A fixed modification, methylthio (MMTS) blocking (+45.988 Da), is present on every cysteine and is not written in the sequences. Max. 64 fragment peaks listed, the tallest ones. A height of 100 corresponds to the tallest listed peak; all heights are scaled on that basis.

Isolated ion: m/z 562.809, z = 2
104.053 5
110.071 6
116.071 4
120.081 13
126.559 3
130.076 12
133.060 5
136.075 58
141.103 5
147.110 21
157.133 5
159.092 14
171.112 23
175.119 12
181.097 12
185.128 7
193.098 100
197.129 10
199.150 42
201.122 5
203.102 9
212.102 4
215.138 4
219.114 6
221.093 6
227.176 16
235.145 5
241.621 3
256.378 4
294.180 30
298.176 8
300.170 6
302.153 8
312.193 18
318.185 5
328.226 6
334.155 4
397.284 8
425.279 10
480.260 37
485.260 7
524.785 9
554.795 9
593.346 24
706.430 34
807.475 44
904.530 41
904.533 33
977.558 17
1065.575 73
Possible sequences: {"GYPTLLWFK": "tentative, 50%", "GYPTLIWFK": "tentative, 50%"}
Observed mass: 1123.603 Da
Ion assignments, assuming the first: y(2)+ at 294.18; y(3)+ at 480.26; y(4)+ at 593.35; y(5)+ at 706.43; y(6)+ at 807.48; y(7)+ at 904.53; b(2)+ at 221.09; a(2)+ at 193.10; internal TL-H2O at 197.13; internal TL at 215.14; internal LL at 227.18; internal LW at 300.17; internal PTL at 312.19; internal TLL at 328.23; internal WF at 334.16; internal PTLL at 425.28; immonium F at 120.08; immonium Y at 136.08; immonium W at 159.09

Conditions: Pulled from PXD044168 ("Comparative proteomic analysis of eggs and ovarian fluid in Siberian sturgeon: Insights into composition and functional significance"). Species: Acipenser baerii. Enzymatic digestion was performed using trypsin. Spectra from Orbitrap Exploris 480.